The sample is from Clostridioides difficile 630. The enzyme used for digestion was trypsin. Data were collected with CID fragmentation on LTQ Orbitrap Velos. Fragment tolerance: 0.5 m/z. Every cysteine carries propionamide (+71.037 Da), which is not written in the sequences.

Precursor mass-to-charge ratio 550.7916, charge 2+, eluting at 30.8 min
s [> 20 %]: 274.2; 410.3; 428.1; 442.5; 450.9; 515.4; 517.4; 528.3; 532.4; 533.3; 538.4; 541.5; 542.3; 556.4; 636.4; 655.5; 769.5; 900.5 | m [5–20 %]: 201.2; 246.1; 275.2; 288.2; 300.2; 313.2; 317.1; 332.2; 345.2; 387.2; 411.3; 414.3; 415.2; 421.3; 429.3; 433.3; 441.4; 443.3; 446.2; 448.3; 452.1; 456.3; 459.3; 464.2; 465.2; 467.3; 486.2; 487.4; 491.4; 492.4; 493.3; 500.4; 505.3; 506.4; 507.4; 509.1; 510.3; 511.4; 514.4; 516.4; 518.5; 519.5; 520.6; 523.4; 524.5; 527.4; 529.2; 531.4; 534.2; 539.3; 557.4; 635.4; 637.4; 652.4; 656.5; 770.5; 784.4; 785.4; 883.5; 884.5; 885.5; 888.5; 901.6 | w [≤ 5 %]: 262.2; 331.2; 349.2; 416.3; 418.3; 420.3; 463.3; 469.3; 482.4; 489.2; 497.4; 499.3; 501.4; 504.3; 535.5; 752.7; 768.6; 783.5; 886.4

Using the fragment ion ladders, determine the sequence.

The neutral mass calculated from the precursor m/z 550.7916 and charge 2+ is 1099.569 Da.

In the y series, reading runs from the C-terminus and begins at water plus a proton (19.018):
y2 275.2: +256.2 = possibly K/Q + K/Q
y4 459.3: +184.1 = maybe A + L/I, or P + S; order not shown
y5 556.4: +97.1 = P
y6 655.5: +99.1 = V
y7 769.5: +114.0 = N
y8 900.5: +131.0 = M
From the last y ion to the intact peptide (MH+): 200.1 = maybe A + E, or L/I + S, or T + V; order not shown

b ions: N-terminus first, starting mass one proton (1.007):
b2 201.2: +200.2 = maybe A + E, or L/I + S, or T + V; order not shown
b3 332.2: +131.0 = M
b4 446.2: +114.0 = N

Reading, N- to C-terminus: [gap 200.2]MNVP[gap 184.1][gap 256.2] (unresolved stretches are given as masses).

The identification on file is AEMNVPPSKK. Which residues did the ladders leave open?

- AE: calculated 200.080, observed 200.2
- PS: calculated 184.085, observed 184.1
- KK: calculated 256.190, observed 256.2
Calculated mass 1099.570 Da; observed 1099.569 Da.

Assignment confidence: almost certain, 99%
Explained peaks:
541.5 precursor-H2O(2+)
450.9 y8(2+)
556.4 y5
515.4 y9(2+)
428.1 b4-H2O
769.5 y7
655.5 y6
900.5 y8
446.2 b4
459.3 y4
557.4 y5+i
770.5 y7+i
201.2 b2
901.6 y8+i
345.2 y3-NH3
656.5 y6+i
883.5 y8-NH3
332.2 b3
275.2 y2